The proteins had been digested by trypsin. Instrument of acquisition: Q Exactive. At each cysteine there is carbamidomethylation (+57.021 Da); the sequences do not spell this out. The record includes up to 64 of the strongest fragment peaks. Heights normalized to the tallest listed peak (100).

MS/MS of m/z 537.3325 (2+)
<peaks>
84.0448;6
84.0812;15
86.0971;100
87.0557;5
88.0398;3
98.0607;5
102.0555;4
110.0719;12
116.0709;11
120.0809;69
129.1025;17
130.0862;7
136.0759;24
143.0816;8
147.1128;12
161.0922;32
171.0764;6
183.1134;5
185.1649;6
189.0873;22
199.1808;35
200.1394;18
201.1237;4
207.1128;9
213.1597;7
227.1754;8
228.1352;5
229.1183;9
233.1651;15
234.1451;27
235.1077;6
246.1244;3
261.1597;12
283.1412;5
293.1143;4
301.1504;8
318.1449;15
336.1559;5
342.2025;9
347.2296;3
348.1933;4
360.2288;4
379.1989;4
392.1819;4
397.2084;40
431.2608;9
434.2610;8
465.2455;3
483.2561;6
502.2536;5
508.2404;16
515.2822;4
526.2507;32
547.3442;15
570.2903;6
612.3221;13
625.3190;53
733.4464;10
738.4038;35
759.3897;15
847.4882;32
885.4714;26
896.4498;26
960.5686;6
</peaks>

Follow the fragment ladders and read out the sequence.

For precursor m/z 537.3325 and charge 2+: neutral mass 1072.650 Da.

The y ladder begins at 19.018 (water plus a proton) and is read from the C-terminus:
y1 147.1128: +128.0950 = K
y2 234.1451: +87.0323 = S
y3 347.2296: +113.0845 = L/I
y4 434.2610: +87.0314 = S
y5 547.3442: +113.0832 = L/I
y7 733.4464: +186.1022 = a gap that may be S + V (this step gives no order)
y8 847.4882: +114.0418 = N
y9 960.5686: +113.0804 = L/I
The whole peptide (MH+) lies 113.09 above the last y ion, matching L/I

Partial sequence: LLN<186.1022>LSLSK. Mass does not tell L from I, so L stands for either.

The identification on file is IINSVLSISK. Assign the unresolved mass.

186.1022: SV, 186.100 by calculation
Its calculated mass is 1072.649 Da, and the precursor gives 1072.650.

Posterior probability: 99%
Peak labels: imm K-17 (84.0812); imm L/I (86.0971); imm N (87.0557); y(1)-18 (129.1025); y(1)-17 (130.0862); y(1) (147.1128); a(2) (199.1808); b(2) (227.1754); y(2) (234.1451); int NSV-18 (283.1412); int NSV (301.1504); y(3) (347.2296); y(4) (434.2610); y(5) (547.3442); y(7) (733.4464); y(8) (847.4882); y(9) (960.5686)
Apparently also in the isolation window: TSFLVEYSK, 2+, precursor 537.28. Ions: b(2) (189.0873); b(3) (336.1559); y(3) (397.2084); y(4) (526.2507); y(5) (625.3190); y(6) (738.4038); y(7) (885.4714)